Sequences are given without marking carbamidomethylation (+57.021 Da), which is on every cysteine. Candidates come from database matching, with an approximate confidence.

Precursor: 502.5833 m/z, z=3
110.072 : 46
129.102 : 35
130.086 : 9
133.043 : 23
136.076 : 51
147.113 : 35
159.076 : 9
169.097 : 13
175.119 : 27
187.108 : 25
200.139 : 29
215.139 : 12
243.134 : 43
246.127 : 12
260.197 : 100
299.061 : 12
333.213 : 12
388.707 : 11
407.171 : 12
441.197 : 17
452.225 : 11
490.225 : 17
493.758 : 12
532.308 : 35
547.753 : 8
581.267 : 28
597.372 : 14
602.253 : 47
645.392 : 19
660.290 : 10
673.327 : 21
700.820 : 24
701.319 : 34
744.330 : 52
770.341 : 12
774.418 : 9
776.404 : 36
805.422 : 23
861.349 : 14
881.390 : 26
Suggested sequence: SREDGGVCIAQSVK (prob. 0.90)
Formula: C60H104N20O23S
Error: -1.5 ppm
Intensity explained: 31%
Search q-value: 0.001
Fragment annotation: 602.253 -> b6, 532.308 -> y5, 147.113 -> y1, 129.102 -> y1-18, 701.319 -> b7, 805.422 -> y7, 133.043 -> imm. C(cam), 673.327 -> a7, 645.392 -> y6, 861.349 -> b8, 333.213 -> y3, 130.086 -> y1-17

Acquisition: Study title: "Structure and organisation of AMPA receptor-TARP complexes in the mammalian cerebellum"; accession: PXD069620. This one is from Sus scrofa domesticus. Conditions of this sample: material: cerebellar synaptosome AMPA receptor complexes; treatment: GluA4 nanobody (Nb74) pull-down. The peptides result from digestion with trypsin. Fragment spectra were generated by HCD and measured on Q Exactive Plus.